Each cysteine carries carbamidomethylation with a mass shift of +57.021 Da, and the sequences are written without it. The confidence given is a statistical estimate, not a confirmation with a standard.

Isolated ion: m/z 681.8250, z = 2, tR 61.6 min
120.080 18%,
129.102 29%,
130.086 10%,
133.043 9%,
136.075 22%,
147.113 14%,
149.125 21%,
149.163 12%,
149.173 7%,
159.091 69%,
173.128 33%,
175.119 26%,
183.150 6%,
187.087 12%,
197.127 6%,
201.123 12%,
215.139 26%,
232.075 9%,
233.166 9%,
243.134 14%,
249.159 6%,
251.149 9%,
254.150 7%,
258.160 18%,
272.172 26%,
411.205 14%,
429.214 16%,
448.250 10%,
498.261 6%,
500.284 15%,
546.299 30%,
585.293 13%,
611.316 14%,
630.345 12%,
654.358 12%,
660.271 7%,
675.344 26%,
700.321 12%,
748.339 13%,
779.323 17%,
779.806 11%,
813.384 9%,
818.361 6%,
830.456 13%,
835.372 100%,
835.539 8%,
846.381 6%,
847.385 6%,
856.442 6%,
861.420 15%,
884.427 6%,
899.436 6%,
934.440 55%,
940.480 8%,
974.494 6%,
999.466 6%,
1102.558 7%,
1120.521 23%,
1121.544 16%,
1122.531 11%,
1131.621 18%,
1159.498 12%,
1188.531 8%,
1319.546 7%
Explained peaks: y_1 (175.12), y_6 (546.30), y_7 (675.34), y_8 (835.37), y_9 (934.44), y_10 (1120.52), b_2 (243.13), b_3 (429.21), b_11 (1188.53), b_3-H2O (411.21), a_2 (215.14), int. VT-CO (173.13), int. VT (201.12), immonium C(cam) (133.04), immonium W (159.09)
Candidate sequences:
* ELWVCEGGGVTR (very high, 99%)
Elemental formula: C58H91N17O19S | Monoisotopic mass: 1361.6398 Da | Precursor mass error: -3.2 ppm | Share of listed intensity explained: 45% | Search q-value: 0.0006 | Protein's organism: Homo sapiens | Neutral mass: 1361.635 Da

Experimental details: Organism of origin: Homo sapiens. Sample conditions: material: retinal pigment epithelium, organelle-enriched fraction; clinical group: no AMD (Minnesota Grading System stage 1). The proteins underwent trypsin digestion. The instrument in this experiment was Orbitrap Fusion Lumos.